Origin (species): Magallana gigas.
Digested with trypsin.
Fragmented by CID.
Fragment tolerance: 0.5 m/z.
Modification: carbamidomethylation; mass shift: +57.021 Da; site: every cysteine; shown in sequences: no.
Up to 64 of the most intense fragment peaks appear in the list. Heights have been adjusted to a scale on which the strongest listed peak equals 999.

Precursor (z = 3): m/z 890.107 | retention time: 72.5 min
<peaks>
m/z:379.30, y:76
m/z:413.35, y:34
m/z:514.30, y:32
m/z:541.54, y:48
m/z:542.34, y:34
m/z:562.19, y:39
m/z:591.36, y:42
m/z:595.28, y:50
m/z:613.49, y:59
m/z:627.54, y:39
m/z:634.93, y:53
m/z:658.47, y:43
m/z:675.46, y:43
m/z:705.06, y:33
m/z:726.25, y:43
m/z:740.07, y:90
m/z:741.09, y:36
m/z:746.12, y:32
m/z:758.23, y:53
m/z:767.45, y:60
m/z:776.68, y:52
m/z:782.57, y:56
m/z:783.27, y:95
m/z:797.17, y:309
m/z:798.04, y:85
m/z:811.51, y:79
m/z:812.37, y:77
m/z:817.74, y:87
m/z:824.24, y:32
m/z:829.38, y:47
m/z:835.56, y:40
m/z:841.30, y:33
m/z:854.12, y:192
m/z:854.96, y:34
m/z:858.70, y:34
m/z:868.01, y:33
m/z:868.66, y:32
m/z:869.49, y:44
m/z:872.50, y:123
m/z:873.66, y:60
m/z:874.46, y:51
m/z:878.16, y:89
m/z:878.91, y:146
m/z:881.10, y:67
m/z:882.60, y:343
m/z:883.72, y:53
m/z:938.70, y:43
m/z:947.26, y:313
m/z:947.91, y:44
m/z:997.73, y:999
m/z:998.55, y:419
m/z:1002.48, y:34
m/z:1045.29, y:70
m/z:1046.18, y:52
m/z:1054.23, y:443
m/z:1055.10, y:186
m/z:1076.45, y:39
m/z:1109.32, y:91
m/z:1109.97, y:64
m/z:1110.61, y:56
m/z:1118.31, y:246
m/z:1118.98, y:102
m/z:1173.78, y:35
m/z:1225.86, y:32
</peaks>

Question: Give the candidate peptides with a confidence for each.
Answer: FASQQLTEGNPNIADLSDTHRPTR [confident]

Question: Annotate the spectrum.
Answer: 562.19: b5; 675.46: b6; 767.45: y6; 797.17: y14 2+; 817.74: y22 3+; 854.12: y15 2+; 882.60: y7 or y16 2+; 947.26: y17 2+; 997.73: y18 2+; 1054.23: y19 2+; 1076.45: b10; 1109.32: y20-H2O 2+; 1118.31: y20 2+

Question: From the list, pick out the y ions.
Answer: y6, y14, y15, y17, y18, y19, y20 and y22.

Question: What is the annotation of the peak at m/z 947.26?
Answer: m/z: 947.26 | Ion: y17 2+ | Description: the last 17 residues (EGNPNIADLSDTHRPTR), charge 2+

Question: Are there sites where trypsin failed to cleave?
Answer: Count: 0.

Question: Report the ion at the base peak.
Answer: m/z 997.73 is assigned as y18 2+, that is, the last 18 residues (TEGNPNIADLSDTHRPTR), charge 2+.